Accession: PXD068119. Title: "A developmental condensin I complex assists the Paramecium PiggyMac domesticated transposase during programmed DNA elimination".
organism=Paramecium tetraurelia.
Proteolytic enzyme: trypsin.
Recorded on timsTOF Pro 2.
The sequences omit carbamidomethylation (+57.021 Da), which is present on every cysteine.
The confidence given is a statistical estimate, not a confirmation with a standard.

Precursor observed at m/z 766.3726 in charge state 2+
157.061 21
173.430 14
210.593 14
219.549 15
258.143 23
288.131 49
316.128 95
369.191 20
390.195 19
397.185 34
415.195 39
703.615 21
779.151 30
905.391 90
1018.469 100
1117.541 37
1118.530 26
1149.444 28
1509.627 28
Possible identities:
- EWVVISNENADQK: 0.90
Modified residues: none | Formula: C66H102N18O24 | Precursor mass error: -0.5 ppm | Explained intensity: 69% | Cleavages seen: 5 of 12 | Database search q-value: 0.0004 | From protein: Aminopeptidase (GSPATT00019968001, A0DTA8) | Location: 219-231 | Order taken from the database: E1-W2, S6-A10, D11-K13
Fragment assignments:
258.14 y2-NH3
288.13 a2
316.13 b2
390.20 y3
397.19 b3-H2O
415.20 b3
905.39 y8
1018.47 y9
1117.54 y10